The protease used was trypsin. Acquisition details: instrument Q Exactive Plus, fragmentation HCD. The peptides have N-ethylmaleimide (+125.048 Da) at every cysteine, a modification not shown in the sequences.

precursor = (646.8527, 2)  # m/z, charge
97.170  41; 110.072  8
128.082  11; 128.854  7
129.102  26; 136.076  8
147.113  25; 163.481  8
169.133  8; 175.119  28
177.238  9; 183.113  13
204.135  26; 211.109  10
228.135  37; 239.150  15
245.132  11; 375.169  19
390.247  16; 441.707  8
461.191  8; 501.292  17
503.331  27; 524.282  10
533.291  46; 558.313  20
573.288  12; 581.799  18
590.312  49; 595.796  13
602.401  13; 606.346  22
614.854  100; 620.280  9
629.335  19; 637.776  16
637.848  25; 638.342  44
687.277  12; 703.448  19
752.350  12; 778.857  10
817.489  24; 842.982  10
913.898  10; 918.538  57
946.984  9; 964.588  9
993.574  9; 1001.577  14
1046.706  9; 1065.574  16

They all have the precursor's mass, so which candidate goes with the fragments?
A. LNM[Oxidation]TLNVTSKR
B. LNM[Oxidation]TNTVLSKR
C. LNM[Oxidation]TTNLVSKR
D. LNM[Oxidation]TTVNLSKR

B
Series b and y, matched ions: 9 for A, 12 for B, 10 for C and 10 for D.

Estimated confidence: near certain, 99%
Ion assignments:
ion	m/z
y1	175.12
b2-NH3	211.11
b2	228.14
b3	375.17
y3	390.25
y9-CH4SO^2	501.29
y4	503.33
y9-H2O^2	524.28
y9^2	533.29
y10-CH4SO^2	558.31
y10-NH3^2	581.80
y10^2	590.31
y5	602.40
parent-CH4SO^2	614.85
parent-H2O^2	637.85
parent-NH3^2	638.34
y6	703.45
y7	817.49
y8	918.54
y9-CH4SO	1001.58
y9	1065.57